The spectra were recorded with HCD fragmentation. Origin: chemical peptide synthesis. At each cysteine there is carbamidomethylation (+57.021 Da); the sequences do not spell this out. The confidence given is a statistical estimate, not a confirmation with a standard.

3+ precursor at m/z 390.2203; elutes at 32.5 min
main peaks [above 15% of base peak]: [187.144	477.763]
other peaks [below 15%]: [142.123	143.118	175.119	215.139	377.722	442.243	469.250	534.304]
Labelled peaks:
y1 175.119
a2 187.144
b2 215.139
y5++ 377.722
y6++ 442.243
y7-NH3++ 469.250
y7++ 477.763
y8++ 534.304
Rank 1: TIAERFLYR, probability 99%
Mods: none
Elemental formula: C54H85N15O14
Theoretical neutral mass: 1167.6400 Da
Explained intensity: 99%
Bond coverage: 5 of 8
Measured neutral mass: 1167.639 Da